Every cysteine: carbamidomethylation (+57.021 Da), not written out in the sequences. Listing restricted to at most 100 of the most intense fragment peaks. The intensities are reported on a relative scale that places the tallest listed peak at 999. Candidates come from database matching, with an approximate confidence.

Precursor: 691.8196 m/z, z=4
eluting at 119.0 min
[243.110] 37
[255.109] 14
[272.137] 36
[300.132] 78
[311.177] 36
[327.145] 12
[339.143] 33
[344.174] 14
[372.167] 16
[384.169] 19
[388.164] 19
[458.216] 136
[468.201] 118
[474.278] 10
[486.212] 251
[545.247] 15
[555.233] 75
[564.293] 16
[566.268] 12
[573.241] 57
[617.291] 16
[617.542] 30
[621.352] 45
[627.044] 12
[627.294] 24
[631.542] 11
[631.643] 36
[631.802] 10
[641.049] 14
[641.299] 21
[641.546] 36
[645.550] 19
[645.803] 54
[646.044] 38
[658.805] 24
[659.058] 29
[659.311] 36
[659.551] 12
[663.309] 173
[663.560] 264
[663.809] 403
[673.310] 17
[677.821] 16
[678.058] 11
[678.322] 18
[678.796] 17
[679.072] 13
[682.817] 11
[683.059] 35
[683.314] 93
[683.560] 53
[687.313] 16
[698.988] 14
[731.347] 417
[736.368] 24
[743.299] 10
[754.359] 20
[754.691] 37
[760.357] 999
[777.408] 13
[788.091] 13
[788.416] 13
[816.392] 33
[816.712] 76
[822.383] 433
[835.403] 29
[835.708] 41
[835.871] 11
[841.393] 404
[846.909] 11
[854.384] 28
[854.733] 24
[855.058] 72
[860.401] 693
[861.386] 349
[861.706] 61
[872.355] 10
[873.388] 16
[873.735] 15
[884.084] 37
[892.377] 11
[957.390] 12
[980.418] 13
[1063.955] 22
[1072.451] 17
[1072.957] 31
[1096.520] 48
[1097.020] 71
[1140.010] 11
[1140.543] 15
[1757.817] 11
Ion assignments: 760.357 y19+++, 860.401 y22+++, 822.383 y20+++, 731.347 y18+++, 841.393 y21+++, 663.809 y23++++ 13C2, 663.560 y23++++ 13C, 486.212 b6, 663.309 y23++++, 458.216 a6, 468.201 b6-H2O, 300.132 b5, 555.233 b7-H2O, 1097.020 y18++ 13C, 573.241 b7, 645.803 y22++++ 13C, 1096.520 y18++, 621.352 y5, 243.110 b4, 884.084 y23+++, 631.643 y15+++, 272.137 a5, 311.177 y5++, 1072.957 b20++ 13C, 736.368 y6, 1063.955 b20-NH3++, 645.550 y22++++, 388.164 int GGWS, 1072.451 b20++, 372.167 int AGGW, 564.293 y13+++, 687.313 parent-H2O++++, 873.388 b24+++, 545.247 a7, 698.988 y17+++, 777.408 y12++, 892.377 b17-H2O++, 1140.010 y19++, 743.299 b15-NH3++, 872.355 b10, 474.278 y4
Best hit: GGAGGWSPSDSDHYQWLQVDFGNRK, probability 99%
Formula: C122H170N36O39 | Precursor mass error: +2.4 ppm | From protein: Contactin-associated protein-like 2 (Cntnap2, Q9CPW0) | Organism: Mus musculus | Measured neutral mass: 2763.249 Da | Stretches of unproven order: S9-D10, S11-D12, Y14-V19, G22-R24

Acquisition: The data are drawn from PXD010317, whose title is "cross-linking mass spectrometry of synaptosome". Sampled organism(s): Mus musculus. Sample conditions: run type: fraction series; strain: C57BL/6; material: cerebellum; extract: synaptosome fraction; treatment: DSSO cross-linking; fraction: SCX fraction 19. Cleavage enzyme: trypsin. Mass spectrometer LTQ Orbitrap Elite, fragmentation CID.